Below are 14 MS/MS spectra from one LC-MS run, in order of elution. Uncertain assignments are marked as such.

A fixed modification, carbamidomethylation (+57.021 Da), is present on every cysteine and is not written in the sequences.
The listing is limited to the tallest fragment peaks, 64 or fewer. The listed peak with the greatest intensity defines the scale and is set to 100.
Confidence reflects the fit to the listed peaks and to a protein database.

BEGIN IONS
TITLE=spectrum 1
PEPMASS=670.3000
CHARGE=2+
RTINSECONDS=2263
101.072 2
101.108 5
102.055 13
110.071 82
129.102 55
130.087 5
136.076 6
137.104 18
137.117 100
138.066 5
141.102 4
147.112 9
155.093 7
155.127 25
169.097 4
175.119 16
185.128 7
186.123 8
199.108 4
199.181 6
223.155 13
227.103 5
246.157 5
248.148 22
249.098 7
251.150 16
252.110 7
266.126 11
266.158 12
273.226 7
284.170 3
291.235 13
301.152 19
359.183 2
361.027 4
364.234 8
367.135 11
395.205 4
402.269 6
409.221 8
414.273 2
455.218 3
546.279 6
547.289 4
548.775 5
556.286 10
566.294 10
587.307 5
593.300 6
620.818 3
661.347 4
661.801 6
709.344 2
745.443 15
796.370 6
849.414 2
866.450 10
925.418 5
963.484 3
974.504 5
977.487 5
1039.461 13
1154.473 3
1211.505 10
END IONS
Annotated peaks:
175.12,y1 +R
246.16,y2 +A
409.22,y3 +Y
546.28,y4 +H
709.34,y5 +Y
796.37,y6 +S
925.42,y7 +E
1039.46,y8 +N
1154.47,y9 +N[Deamidated]
1211.51,y10 +G
186.12,b2 +KG
301.15,b3 +N[Deamidated]
169.10,b2-NH3
101.11,a1
661.80,p-NH3++
102.06,immonium E
110.07,immonium H
136.08,immonium Y
Best match: KGN[Deamidated]NESYHYAR (confidence 99%)
Calculated mass: 1338.5953 Da; Measured neutral mass: 1338.585 Da; Order not shown by the fragments: none

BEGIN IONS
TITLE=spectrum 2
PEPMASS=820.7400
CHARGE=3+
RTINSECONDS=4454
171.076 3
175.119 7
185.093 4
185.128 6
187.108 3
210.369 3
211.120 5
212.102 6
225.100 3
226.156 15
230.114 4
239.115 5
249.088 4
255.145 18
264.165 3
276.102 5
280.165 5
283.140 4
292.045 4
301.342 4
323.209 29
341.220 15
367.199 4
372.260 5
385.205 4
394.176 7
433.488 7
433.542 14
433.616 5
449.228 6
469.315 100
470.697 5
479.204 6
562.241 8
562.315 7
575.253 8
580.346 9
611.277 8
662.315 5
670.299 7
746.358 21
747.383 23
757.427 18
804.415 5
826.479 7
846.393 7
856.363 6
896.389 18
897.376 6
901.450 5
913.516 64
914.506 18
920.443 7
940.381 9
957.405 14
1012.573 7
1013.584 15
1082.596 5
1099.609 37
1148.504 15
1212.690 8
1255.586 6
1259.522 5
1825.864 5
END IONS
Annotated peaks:
372.26,y3 +PKK
469.32,y4 +P
826.48,y7 +TQQ
913.52,y8 +S
1012.57,y9 +V
1099.61,y10 +S
1212.69,y11 +I
580.35,y5-NH3
1082.60,y10-NH3
323.21,int PPK
Best match: [Carbamyl]-M[Oxidation]ETTHSFGNPSISVSTQQPPKK (confidence 90%)
Calculated mass: 2459.1751 Da; Measured neutral mass: 2459.198 Da; Order not shown by the fragments: M1-S11, T16-Q18, P20-K22

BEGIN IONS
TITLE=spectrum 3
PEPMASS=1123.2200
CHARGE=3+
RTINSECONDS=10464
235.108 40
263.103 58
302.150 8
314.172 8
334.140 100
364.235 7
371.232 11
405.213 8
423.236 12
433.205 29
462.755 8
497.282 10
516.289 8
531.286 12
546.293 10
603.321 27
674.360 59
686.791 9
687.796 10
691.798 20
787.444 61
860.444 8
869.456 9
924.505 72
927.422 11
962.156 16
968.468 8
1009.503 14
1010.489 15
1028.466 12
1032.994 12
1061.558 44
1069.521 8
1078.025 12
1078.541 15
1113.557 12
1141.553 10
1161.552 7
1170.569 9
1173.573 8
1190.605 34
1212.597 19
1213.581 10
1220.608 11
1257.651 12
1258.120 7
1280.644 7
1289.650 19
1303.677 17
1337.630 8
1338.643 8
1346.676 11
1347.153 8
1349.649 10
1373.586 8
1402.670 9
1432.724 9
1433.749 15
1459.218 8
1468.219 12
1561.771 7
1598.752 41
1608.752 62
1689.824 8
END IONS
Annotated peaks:
516.29,y4
603.32,y5 +S
674.36,y6 +A
787.44,y7 +L
924.51,y8 +H
462.76,y8++
1061.56,y9 +H
531.29,y9++
1190.61,y10 +E
1303.68,y11 +I
1432.72,y12 +E
1689.82,y14 +EQ
1009.50,y17++ +SLQ
1113.56,y19++ +AH
1346.68,y23++
263.10,b2 +DF
334.14,b3 +A
433.21,b4 +V
546.29,b5 +L
927.42,b8 +EDH
1028.47,b9 +T
1141.55,b10 +L
1212.60,b11 +A
1349.65,b12 +H
1347.15,b23++
1173.57,y10-NH3
1069.52,y18-NH3++
1280.64,y22-NH3++
1402.67,y24-NH3++
1459.22,y25-NH3++
1338.64,b23-NH3++
235.11,a2
405.21,a4
423.24,int HTLA
Best match: DFAVLEDHTLAHSLQEQEIEHHLASNVQR isolated at M+1 (confidence 85%)
Calculated mass: 3365.6389 Da; Measured neutral mass: 3366.638 Da (M+1 peak); Order not shown by the fragments: D1-F2, D7-H8, S13-Q15, E16-Q17, N26-R29

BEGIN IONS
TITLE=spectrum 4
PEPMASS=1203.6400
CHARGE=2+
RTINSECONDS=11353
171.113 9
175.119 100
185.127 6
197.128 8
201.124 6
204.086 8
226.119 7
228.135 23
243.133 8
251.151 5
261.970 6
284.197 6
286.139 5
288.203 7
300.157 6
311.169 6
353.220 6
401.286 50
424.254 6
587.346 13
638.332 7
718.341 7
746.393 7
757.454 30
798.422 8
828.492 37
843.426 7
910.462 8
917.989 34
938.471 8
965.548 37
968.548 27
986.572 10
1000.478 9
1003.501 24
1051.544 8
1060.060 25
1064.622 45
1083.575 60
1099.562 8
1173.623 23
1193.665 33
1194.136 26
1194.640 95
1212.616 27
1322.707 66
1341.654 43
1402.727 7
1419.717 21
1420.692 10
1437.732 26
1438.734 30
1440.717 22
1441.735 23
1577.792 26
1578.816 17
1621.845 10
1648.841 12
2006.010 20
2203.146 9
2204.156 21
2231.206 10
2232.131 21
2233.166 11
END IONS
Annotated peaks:
175.12,y1 +R
288.20,y2 +L
401.29,y3 +L
587.35,y5 +GE
757.45,y7 +GL
828.49,y8 +A
965.55,y9 +H
1064.62,y10 +V
1193.67,y11 +E
1322.71,y12 +E
1437.73,y13 +D
917.99,y16++ +QLR
171.11,b2 +AV
284.20,b3 +L
968.55,b9
1083.58,b10 +D
1212.62,b11 +E
1341.65,b12 +E
1440.72,b13 +V
1577.79,b14 +H
1648.84,b15 +A
938.47,b18++ +GLG
1419.72,y13-H2O
1420.69,y13-NH3
353.22,b4-H2O
424.25,b5-H2O
1194.14,p-H2O++
1194.64,p-NH3++
201.12,int LS
228.14,int GLG
243.13,int EL
300.16,int LGE
1438.73,y13 M+1
Best match: AVLSAEQLRDEEVHAGLGELLR isolated at M+1 (confidence 90%)
Calculated mass: 2404.2710 Da; Measured neutral mass: 2405.265 Da (M+1 peak); Order not shown by the fragments: A1-V2, S4-E6, Q7-R9, G16-L17

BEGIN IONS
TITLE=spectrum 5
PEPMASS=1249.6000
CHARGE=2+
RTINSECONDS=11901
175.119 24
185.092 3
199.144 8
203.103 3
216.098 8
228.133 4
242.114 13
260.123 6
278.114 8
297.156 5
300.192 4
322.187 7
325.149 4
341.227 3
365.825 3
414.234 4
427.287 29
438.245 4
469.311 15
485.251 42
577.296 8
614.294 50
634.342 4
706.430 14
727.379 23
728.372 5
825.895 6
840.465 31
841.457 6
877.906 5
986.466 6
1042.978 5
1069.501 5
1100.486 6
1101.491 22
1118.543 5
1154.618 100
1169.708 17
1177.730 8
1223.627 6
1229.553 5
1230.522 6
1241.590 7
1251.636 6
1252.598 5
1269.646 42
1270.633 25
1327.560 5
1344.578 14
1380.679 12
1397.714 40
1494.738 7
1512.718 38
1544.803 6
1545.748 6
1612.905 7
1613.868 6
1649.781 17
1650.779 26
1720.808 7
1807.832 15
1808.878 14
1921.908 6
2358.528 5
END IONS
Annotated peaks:
175.12,y1 +R
322.19,y2 +F
485.25,y3 +Y
614.29,y4 +E
727.38,y5 +I
840.47,y6 +L
1154.62,y9 +SNL
1269.65,y10 +N[Deamidated]
1397.71,y11 +Q
1512.72,y12 +D
1649.78,y13 +H
1720.81,y14 +A
1921.91,y16 +NS
1042.98,y17++ +Y
199.14,b2 +VV
300.19,b3 +T
414.23,b4 +N
577.30,b5 +Y
986.47,b9
1101.49,b10 +D
1229.55,b11 +Q
1344.58,b12 +N[Deamidated]
1251.64,y10-H2O
1380.68,y11-NH3
1494.74,y12-H2O
1327.56,b12-NH3
877.91,b16-NH3++
216.10,int TN
228.13,int NL
278.11,int NY
1650.78,y13 M+1
Best match: VVTNYNSAHDQN[Deamidated]SNLLIEYFR (confidence 99%)
Calculated mass: 2497.1874 Da; Measured neutral mass: 2497.185 Da; Order not shown by the fragments: N6-S7, S13-L15

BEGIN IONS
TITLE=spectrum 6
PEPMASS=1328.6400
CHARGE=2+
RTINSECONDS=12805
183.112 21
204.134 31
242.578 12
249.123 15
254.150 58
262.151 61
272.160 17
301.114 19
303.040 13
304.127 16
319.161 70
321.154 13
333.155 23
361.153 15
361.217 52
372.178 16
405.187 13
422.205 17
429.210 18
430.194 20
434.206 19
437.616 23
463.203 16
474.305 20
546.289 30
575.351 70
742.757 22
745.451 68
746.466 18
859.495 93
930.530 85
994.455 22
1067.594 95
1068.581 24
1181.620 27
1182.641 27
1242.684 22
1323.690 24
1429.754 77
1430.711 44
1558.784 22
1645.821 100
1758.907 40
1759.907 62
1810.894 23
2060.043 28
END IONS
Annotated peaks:
262.15,y2 +SR
361.22,y3 +V
474.31,y4 +L
575.35,y5 +T
745.45,y7 +GL
859.50,y8 +N
930.53,y9 +A
1067.59,y10 +H
1181.62,y11 +N
1429.75,y13 +TF
1558.78,y14 +E
1645.82,y15 +S
1758.91,y16 +I
249.12,int TF
254.15,int GLT-H2O
272.16,int GLT
301.11,int GQD
333.16,int FGQ
1759.91,y16 M+1
Best match: GAGYTFGQDISETFNHANGLTLVSR isolated at M+1 (confidence 70%); or GAGYTFGQ[Deamidated]DISETFNHANGLTLVSR (confidence 20%)
Deamidation and a 13C precursor both add about 1 Da.
Measured neutral mass: 2655.265 Da (M+1 peak)

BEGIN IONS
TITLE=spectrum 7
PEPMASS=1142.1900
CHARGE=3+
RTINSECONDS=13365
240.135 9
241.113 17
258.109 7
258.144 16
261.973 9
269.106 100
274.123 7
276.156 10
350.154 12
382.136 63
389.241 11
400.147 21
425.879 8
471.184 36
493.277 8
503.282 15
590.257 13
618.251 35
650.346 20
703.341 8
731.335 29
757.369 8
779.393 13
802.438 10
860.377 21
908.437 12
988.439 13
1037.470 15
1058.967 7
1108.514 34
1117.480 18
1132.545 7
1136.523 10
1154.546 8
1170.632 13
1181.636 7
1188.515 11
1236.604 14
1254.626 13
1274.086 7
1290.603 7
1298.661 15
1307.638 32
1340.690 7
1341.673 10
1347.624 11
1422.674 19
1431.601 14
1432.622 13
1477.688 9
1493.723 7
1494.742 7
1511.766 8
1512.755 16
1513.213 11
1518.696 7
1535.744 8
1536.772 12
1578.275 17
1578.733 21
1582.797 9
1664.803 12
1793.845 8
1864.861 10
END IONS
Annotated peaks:
276.16,y2 +EK
389.24,y3 +I
503.28,y4 +N
650.35,y5 +F
779.39,y6 +E
908.44,y7 +E
1037.47,y8 +E
1108.51,y9 +A
1236.60,y10 +K
1307.64,y11 +A
1422.67,y12 +D
1535.74,y13 +I
1664.80,y14 +E
1793.85,y15 +E
1864.86,y16 +A
1154.55,y20++
1347.62,y23++ +EQE
1477.69,y25++ +FI
1513.21,y26++ +A
1578.73,y27++ +M
269.11,b2 +HM
400.15,b3 +M
471.18,b4 +A
618.25,b5 +F
731.34,b6 +I
860.38,b7 +E
988.44,b8 +Q
1117.48,b9 +E
1188.52,b10 +A
258.14,y2-H2O
1290.60,y11-NH3
1274.09,y22-H2O++
382.14,b3-H2O
241.11,a2
590.26,a5
703.34,a6
1136.52,p-NH3+++
258.11,int EQ
350.15,int MAF
Best match: HMMAFIEQEAN[Deamidated]EKAEEIDAKAEEEFNIEK (confidence 90%); or HMMAFIEQEANEKAEEIDAKAEEEFNIEK isolated at M+1 (confidence 5%)
Deamidation and a 13C precursor both add about 1 Da.
Calculated mass: 3423.5487 Da; Measured neutral mass: 3423.548 Da; Order not shown by the fragments: H1-M2, N11-K13, E28-K29

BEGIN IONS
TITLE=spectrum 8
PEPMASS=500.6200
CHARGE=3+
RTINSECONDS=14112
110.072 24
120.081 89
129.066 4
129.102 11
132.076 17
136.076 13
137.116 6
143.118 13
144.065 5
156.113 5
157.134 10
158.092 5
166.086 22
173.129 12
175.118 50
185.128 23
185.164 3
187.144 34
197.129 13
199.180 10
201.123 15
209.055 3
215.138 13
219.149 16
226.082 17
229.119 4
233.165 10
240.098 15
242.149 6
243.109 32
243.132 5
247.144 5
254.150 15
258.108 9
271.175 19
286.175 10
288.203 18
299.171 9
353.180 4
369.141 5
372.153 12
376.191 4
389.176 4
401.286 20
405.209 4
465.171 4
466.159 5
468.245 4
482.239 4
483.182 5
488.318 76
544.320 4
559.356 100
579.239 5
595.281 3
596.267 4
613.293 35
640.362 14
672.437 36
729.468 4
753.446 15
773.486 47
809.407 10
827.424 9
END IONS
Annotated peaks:
175.12,y1 +R
288.20,y2 +L
401.29,y3 +I
488.32,y4 +S
559.36,y5 +A
672.44,y6 +L
773.49,y7 +T
243.11,b2 +NQ
372.15,b3 +E
613.29,b5 +QL
827.42,b7 +LT
158.09,y1-NH3
271.18,y2-NH3
226.08,b2-NH3
483.18,b4-NH3
595.28,b5-H2O
596.27,b5-NH3
809.41,b7-H2O
157.13,int LA-CO
173.13,int SI-CO
185.13,int LA
187.14,int LT-CO
197.13,int LT-H2O
201.12,int SI
215.14,int LT
240.10,int QE-H2O
242.15,int QL
258.11,int QE
286.18,int TLA
Best match: NQEQLLTLASILR isolated at M+1 (confidence 90%)
Calculated mass: 1497.8515 Da; Measured neutral mass: 1498.838 Da (M+1 peak); Order not shown by the fragments: N1-Q2, Q4-L5

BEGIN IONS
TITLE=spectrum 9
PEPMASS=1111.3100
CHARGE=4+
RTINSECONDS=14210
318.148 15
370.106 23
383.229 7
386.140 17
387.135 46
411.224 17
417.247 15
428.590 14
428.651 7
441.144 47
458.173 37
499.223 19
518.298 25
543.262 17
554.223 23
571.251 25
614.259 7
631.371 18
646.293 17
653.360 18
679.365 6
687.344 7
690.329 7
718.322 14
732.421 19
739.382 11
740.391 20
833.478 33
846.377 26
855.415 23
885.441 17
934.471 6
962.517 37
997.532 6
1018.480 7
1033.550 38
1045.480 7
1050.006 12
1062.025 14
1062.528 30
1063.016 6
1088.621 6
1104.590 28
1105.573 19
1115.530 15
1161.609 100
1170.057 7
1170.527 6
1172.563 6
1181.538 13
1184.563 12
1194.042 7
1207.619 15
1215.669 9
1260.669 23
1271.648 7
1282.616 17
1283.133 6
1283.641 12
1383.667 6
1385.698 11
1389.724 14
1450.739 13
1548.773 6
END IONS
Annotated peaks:
417.25,y3 +ELR
518.30,y4 +T
631.37,y5 +L
732.42,y6 +T
833.48,y7 +T
962.52,y8 +E
1033.55,y9 +A
1104.59,y10 +A
1161.61,y11 +G
1260.67,y12 +V
1389.72,y13 +E
885.44,b7
1282.62,b21++
855.42,b21+++
1383.67,b23++ +TT
Best match: KNREELDKYWSQQIEESTTVVTTQSAEVGAAETTLTELR isolated at M+1 (confidence 75%); or KNREELDKYWSQ[Deamidated]QIEESTTVVTTQSAEVGAAETTLTELR (confidence 5%); or KNREELDKYWSQQ[Deamidated]IEESTTVVTTQSAEVGAAETTLTELR (confidence 5%)
Measured neutral mass: 4441.211 Da (M+1 peak)

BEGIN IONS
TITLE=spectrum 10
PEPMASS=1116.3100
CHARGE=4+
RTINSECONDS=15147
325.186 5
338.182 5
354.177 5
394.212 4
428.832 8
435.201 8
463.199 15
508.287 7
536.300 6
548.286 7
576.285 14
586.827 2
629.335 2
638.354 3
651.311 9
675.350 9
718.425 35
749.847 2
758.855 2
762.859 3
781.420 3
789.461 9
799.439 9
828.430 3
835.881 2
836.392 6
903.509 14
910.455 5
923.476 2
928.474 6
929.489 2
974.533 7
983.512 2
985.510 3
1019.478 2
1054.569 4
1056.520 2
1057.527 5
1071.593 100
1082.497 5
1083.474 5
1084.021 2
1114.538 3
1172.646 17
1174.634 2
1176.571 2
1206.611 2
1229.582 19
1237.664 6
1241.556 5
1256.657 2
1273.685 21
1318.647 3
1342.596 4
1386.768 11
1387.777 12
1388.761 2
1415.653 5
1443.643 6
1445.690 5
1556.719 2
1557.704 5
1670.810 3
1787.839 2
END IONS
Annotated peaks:
338.18,y2 +YR
508.29,y4 +GL
718.43,y6 +PI
789.46,y7 +A
903.51,y8 +N
974.53,y9 +A
1071.59,y10 +P
536.30,y10++
1172.65,y11 +T
586.83,y11++
1273.69,y12 +T
1386.77,y13 +L
629.34,b5
799.44,b7 +AV
928.47,b8 +E
1057.53,b9 +E
1114.54,b10 +G
1229.58,b11 +D
1415.65,b12 +W
758.86,b13++ +T
1787.84,b16 +ATV
1054.57,y10-NH3
1256.66,y12-NH3
781.42,b7-H2O
749.85,b13-H2O++
1670.81,b15-H2O
835.88,b15-H2O++
836.39,b15-NH3++
1056.52,b19-H2O++
354.18,int PANA
1387.78,y13 M+1
Best match: FPLRDAVEEGDWTATVVDQQDCTLSLQLTTPANAPIGLYR isolated at M+1 (confidence 85%)
Calculated mass: 4460.1958 Da; Measured neutral mass: 4461.211 Da (M+1 peak); Order not shown by the fragments: F1-D5, A6-V7, A14-V16, V17-Q27, P35-I36, G37-L38, Y39-R40

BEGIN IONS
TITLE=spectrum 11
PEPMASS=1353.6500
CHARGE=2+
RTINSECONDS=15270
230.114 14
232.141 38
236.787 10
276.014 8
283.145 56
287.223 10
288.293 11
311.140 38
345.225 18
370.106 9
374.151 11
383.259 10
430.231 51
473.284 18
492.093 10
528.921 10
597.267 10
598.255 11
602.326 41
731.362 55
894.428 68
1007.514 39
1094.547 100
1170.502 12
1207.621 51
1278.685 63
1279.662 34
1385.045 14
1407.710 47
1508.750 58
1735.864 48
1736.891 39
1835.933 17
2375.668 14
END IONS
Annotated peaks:
232.14,y2 +GR
345.23,y3 +L
473.28,y4 +Q
602.33,y5 +E
731.36,y6 +E
894.43,y7 +Y
1007.51,y8 +L
1094.55,y9 +S
1207.62,y10 +L
1278.69,y11 +A
1407.71,y12 +E
1508.75,y13 +T
1735.86,y15 +NL
311.14,b2 +YF
597.27,b5 +TQG
283.15,a2
230.11,int TQ
374.15,int NCV
Best match: YFTQGNCVNLTEALSLYEEQLGR isolated at M+1 (confidence 55%); or YFTQGNCVN[Deamidated]LTEALSLYEEQLGR (confidence 30%)
Deamidation and a 13C precursor both add about 1 Da.
Measured neutral mass: 2705.285 Da (M+1 peak)

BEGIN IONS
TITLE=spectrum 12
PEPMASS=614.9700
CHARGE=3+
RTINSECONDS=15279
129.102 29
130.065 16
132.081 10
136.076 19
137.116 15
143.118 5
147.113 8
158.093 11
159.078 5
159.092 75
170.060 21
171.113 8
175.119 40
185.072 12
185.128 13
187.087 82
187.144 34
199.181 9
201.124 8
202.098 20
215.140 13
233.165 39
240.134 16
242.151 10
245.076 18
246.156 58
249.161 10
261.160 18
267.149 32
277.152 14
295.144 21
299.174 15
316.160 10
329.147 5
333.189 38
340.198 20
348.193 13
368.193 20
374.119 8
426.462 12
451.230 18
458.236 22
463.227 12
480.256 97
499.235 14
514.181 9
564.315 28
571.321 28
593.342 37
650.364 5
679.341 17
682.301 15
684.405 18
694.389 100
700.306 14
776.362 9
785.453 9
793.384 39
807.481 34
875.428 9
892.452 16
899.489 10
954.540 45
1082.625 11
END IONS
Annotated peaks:
175.12,y1 +R
333.19,y3 +GT
480.26,y4 +F
593.34,y5 +I
694.39,y6 +T
954.54,y8 +FI
158.09,y1-NH3
316.16,y3-NH3
463.23,y4-NH3
202.10,a1
374.12,int DEE
159.09,immonium W
Best match: [Carbamyl]-WGTDEEKFITIFGTR (confidence 98%)
Calculated mass: 1841.8948 Da; Measured neutral mass: 1841.888 Da; Order not shown by the fragments: W1-K7, F8-I9, G13-T14

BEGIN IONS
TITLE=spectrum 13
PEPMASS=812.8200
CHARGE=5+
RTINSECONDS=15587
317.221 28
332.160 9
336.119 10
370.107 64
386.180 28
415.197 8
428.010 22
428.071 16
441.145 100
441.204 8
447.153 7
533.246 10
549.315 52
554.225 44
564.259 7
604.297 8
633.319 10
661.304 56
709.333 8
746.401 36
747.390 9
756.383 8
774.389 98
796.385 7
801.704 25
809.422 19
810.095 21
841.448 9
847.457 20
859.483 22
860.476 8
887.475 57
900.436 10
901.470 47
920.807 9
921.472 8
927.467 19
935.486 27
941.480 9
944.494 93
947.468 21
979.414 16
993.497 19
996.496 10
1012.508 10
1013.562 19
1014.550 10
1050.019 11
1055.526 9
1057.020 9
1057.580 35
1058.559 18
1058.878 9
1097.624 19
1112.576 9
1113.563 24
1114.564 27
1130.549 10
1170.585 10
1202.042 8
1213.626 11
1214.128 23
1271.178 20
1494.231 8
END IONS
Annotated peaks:
317.22,y3 +LGK
1097.62,y10
549.32,y10++
935.49,y17++
1057.02,y19++ +QD
1113.56,y20++ +L
1213.63,y22++ +SL
809.42,y22+++
901.47,y24+++ +YL
386.18,b3 +RND
533.25,b4 +F
661.30,b5 +Q
774.39,b6 +L
887.48,b7 +I
944.49,b8 +G
1057.58,b9 +I
756.38,b6-H2O
927.47,b8-NH3
859.48,a7
336.12,int DGY
1214.13,y22++ M+1
Best match: RNDFQLIGIQDGYLSLLQDSGEVREDLRLPEGDLGK isolated at M+1 (confidence 75%); or RNDFQLIGIQ[Deamidated]DGYLSLLQDSGEVREDLRLPEGDLGK (confidence 15%)
Measured neutral mass: 4059.064 Da (M+1 peak)

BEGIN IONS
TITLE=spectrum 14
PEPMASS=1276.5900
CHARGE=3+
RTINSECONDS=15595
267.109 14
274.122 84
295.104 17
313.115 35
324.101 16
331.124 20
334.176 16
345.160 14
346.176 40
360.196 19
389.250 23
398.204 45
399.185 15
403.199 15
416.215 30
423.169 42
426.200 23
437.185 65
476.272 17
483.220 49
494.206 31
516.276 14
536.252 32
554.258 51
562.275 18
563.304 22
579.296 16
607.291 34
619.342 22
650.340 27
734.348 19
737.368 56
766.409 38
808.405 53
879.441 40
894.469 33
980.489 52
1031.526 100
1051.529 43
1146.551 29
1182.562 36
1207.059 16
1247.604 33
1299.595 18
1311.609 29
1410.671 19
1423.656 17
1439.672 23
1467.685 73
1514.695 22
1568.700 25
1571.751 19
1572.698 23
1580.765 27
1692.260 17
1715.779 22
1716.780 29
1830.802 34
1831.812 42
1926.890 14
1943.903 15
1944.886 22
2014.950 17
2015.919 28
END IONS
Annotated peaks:
389.25,y3 +LTR
619.34,y5 +TE
766.41,y6 +F
894.47,y7 +Q
1031.53,y8 +H
1146.55,y9 +D
1247.60,y10 +T
1410.67,y11 +Y
1467.69,y12 +G
734.35,y12++
1580.77,y13 +L
1926.89,y16 +TNM
1299.60,y21++
1692.26,y29++
331.12,b4
313.12,b4-H2O
426.20,b5-H2O
483.22,b6-H2O
554.26,b7-H2O
334.18,int LGY
494.21,int FTNM
Best match: EGSGIGAIDSNLDWSHNFTNMLGYTDHQFTELTR isolated at M+1 (confidence 85%)
Calculated mass: 3825.7329 Da; Measured neutral mass: 3826.748 Da (M+1 peak); Order not shown by the fragments: E1-G4, G6-D13, W14-F18, T19-M21, T30-E31, L32-R34

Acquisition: Sampled organism(s): Homo sapiens. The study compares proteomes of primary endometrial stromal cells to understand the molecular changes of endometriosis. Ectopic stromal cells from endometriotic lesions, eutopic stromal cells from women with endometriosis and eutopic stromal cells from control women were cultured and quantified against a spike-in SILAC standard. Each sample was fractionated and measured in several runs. Conditions of this sample: material: eutopic endometrial stromal cells; method: SILAC spike-in standard, Q Exactive LC-MS/MS. The proteins had been digested by trypsin. Fragmentation type: HCD.